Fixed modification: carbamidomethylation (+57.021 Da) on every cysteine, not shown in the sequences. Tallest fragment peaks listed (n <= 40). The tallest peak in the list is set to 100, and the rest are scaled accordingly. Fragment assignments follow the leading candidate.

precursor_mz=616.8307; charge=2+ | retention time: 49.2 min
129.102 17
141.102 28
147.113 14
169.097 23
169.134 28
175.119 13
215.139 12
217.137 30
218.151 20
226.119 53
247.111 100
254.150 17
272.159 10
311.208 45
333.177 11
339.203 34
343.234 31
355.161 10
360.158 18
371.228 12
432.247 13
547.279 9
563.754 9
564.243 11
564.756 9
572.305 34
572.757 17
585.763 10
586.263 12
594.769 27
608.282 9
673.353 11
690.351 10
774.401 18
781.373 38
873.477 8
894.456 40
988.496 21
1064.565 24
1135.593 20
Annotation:
y1-H2O 129.102
a2 141.102
y1 147.113
b2 169.097
y2 218.151
b3 226.119
a4 311.208
y3 333.177
b4 339.203
y4 432.247
y5 547.279
y7 781.373
y8 894.456
y10 1064.565
y11 1135.593
Rank 1: PAGIIYADVDAK - firm
PTMs: none; Calculated mass: 1231.6449 Da; Share of listed intensity explained: 44%; Precursor neutral mass: 1231.647 Da

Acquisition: Derived from Moorella thermoacetica ATCC 39073. Sample conditions: strain: ATCC 39073. Cleaved with trypsin. MS/MS on Orbitrap Fusion Lumos, fragmentation by HCD.